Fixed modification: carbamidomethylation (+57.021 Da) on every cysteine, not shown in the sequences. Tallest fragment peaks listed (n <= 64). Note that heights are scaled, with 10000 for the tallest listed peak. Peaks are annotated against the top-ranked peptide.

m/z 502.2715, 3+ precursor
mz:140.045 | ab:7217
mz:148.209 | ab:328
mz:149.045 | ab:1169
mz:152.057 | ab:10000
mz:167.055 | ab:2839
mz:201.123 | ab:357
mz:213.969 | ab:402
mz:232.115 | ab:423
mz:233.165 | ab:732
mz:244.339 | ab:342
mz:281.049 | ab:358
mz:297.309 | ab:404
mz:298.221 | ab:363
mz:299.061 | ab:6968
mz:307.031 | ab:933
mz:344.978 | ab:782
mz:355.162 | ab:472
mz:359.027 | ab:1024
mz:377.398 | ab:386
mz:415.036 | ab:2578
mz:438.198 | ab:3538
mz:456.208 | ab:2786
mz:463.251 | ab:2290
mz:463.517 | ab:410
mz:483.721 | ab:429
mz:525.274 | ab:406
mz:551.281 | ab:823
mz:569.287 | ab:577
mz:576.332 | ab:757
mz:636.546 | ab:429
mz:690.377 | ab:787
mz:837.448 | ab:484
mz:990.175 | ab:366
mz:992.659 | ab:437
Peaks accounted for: {"463.25": "y4", "576.33": "y5 +I", "690.38": "y6 +N", "837.45": "y7 +F", "355.16": "b3 +(+26)-VND", "456.21": "b4 +T", "569.29": "b5 +I", "438.20": "b4-H2O", "551.28": "b5-H2O"}
Matches:
#1 (+26)-VNDTIVFNISTQK, fairly confident
PTMs: an acetaldehyde adduct on the N-terminus; Calculated mass: 1503.7933 Da; Matched intensity: 24%; Protein: Small ribosomal subunit protein eS4 (rps-4, Q9N3X2); Protein positions: 155-167; Species: Caenorhabditis elegans; Precursor neutral mass: 1503.793 Da

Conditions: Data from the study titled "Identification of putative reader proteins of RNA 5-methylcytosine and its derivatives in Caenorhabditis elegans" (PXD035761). Organism(s): Caenorhabditis elegans. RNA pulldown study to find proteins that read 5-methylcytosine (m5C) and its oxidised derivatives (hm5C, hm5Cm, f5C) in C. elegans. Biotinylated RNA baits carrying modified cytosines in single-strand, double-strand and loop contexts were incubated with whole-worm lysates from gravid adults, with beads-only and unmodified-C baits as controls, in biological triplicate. Recorded for this sample: material: whole worm lysate, RNA bait pulldown; time: gravid adult; medium: NGM plates with E. coli HB101. Proteolytic enzyme: trypsin. The peptides were measured on Q Exactive. Processing: isotope clusters collapsed and converted to charge 1; other peaks left as measured.